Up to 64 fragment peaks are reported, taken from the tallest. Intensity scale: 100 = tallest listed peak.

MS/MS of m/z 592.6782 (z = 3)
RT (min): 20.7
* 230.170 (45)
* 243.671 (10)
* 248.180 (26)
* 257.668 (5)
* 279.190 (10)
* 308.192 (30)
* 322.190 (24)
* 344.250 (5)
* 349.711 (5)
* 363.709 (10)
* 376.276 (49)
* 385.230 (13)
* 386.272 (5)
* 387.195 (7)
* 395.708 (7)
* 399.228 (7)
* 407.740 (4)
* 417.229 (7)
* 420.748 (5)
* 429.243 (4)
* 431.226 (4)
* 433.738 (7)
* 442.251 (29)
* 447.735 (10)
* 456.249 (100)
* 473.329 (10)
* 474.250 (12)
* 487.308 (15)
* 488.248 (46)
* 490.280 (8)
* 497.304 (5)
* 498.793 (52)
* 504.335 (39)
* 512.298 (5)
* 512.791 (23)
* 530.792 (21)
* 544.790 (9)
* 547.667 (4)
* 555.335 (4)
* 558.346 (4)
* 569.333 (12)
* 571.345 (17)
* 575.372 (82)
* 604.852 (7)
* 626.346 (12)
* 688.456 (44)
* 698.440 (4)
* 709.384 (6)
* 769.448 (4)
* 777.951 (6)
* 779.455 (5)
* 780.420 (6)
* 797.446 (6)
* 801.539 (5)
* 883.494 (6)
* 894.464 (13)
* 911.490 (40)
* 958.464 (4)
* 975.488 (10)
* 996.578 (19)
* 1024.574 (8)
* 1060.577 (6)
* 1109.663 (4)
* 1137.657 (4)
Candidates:
1. (tmt)-RQEM(ox)ANILAQK(tmt): almost certain
Formula: C70[13C]8H136N20[15N]2O22S
Calculated mass: 1775.0129 Da
Mass error: -0.1 ppm
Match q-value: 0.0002
Residues the ladder does not order: none
Assigned peaks:
- 575.372: y3
- 376.276: y1
- 488.248: b6++
- 230.170: whole tag
- 688.456: y4
- 911.490: b6-CH4SO
- 504.335: y2
- 322.190: b3++
- 571.345: prec-CH4SO+++
- 487.308: y2-NH3
- 626.346: b3-NH3
- 975.488: b6
- 544.790: b7++
- 1024.574: b7-CH4SO
- 395.708: b4++
- 387.195: b4-NH3++
- 797.446: b5-CH4SO
- 801.539: y5
- 257.668: b2++
- 386.272: b1
- 497.304: b2-NH3
- 958.464: b6-NH3
- 431.226: b5++
- 1137.657: b8-CH4SO
- 558.346: y3-NH3

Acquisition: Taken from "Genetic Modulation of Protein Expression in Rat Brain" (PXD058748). Material from Rattus norvegicus was analysed. Sample conditions: material: whole brain. Proteolysis: trypsin. Setup: Orbitrap Fusion, HCD.